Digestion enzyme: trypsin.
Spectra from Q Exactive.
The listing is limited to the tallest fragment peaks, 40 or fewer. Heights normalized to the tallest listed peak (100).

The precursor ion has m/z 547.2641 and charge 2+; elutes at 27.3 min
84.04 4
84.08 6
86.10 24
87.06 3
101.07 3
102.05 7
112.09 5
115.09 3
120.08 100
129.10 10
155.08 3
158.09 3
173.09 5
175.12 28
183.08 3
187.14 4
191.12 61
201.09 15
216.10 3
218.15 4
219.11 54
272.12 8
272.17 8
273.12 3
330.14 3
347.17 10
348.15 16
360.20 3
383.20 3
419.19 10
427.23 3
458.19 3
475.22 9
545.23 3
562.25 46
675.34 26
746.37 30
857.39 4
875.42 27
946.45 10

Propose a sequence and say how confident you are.
  FAEAISQGDR (very high)

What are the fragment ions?
84.04 -> imm E-18, 86.10 -> imm L/I, 101.07 -> imm Q, 102.05 -> imm E, 112.09 -> imm R-17, 120.08 -> imm F, 158.09 -> y1-17, 173.09 -> internal-AE-28, 175.12 -> y1, 183.08 -> internal-AE-18, 191.12 -> a2, 201.09 -> internal-AE, 216.10 -> internal-SQ, 219.11 -> b2, 272.12 -> internal-AEA, 273.12 -> y2-17, 330.14 -> b3-18, 347.17 -> y3, 348.15 -> b3, 419.19 -> b4, 458.19 -> y4-17, 475.22 -> y4, 545.23 -> y5-17, 562.25 -> y5, 675.34 -> y6, 746.37 -> y7, 875.42 -> y8, 946.45 -> y9

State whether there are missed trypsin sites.
Missed cleavages: none.

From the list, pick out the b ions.
b2, b3 and b4.

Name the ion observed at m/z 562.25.
m/z 562.25 is assigned as y5, that is, the last 5 residues (SQGDR), charge 1+.

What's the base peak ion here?
m/z 120.08 = imm F; the immonium ion of phenylalanine.